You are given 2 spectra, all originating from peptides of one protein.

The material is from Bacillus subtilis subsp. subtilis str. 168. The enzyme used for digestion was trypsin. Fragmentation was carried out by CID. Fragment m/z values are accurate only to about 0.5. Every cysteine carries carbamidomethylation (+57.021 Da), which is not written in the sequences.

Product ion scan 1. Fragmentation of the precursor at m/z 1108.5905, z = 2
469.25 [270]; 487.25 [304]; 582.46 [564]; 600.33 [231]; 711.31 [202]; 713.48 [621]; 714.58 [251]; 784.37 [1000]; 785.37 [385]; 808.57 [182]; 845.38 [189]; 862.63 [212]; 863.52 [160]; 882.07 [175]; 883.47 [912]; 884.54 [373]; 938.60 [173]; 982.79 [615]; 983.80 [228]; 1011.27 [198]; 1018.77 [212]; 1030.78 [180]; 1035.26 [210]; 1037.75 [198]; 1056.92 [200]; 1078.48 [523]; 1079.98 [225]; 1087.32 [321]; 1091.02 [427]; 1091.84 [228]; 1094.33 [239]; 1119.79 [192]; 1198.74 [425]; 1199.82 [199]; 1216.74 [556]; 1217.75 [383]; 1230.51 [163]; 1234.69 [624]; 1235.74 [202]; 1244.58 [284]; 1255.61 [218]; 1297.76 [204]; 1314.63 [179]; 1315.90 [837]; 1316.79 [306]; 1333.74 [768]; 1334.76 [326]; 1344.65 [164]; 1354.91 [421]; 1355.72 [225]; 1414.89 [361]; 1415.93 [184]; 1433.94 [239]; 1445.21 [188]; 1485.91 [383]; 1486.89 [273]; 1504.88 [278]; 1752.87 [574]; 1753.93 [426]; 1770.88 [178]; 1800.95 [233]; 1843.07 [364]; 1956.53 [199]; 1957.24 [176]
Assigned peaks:
mz,ion
469.25,b4-18
487.25,b4
600.33,b5
713.48,b6
714.58,b6 M+1
784.37,b7
785.37,b7 M+1
862.63,y8
883.47,b8
884.54,b8 M+1
982.79,b9
983.80,b9 M+1
1018.77,y10
1030.78,y20^2
1119.79,y11
1198.74,b11
1199.82,b11 M+1
1234.69,y12
1235.74,y12 M+1
1255.61,b12
1333.74,y13
1334.76,y13 M+1
1354.91,b13
1355.72,b13 M+1
1770.88,b17
Suggested sequence: (+43.01)-LNDTLIAVVDTGVDSTLADLK - probable

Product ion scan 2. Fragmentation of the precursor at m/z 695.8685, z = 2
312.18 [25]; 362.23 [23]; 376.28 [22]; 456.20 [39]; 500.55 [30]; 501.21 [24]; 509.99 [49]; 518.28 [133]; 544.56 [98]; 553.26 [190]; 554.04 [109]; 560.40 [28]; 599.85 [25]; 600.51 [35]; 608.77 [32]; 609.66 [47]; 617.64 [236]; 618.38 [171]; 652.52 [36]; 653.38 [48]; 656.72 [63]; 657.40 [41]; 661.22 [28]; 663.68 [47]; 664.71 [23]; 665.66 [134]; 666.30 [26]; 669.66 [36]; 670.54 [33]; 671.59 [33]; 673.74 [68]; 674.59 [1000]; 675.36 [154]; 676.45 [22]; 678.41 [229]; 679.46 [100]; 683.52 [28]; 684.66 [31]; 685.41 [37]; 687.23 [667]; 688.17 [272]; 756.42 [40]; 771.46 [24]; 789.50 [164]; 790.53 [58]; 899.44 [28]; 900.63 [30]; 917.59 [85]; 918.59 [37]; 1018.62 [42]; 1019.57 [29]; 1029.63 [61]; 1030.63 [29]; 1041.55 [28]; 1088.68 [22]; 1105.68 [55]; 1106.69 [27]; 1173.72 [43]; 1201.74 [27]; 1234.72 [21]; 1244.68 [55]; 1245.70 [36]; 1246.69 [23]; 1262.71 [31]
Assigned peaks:
mz,ion
362.23,y4
456.20,b4-18
509.99,y10^2
518.28,y5
544.56,y11-18^2
553.26,y11^2
685.41,b6-18
687.23,prec-18^2
756.42,b7-18
771.46,y8-18
789.50,y8
790.53,y8 M+1
900.63,y9-17
917.59,y9
918.59,y9 M+1
1018.62,y10
1019.57,y10 M+1
1029.63,b9
1030.63,b9 M+1
1088.68,y11-17
1105.68,y11
1106.69,y11 M+1
1173.72,b11
1234.72,y12
1244.68,b12
1245.70,b12 M+1
Suggested sequence: (+43.01)-LESTQTAVRGSAK - probable

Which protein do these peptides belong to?
Cell wall-associated protease (wprA, P54423).

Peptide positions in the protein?
LNDTLIAVVDTGVDSTLADLK (453-473), LESTQTAVRGSAK (741-753).

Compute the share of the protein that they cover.
Residue count: 34 covered of 894 total (4%).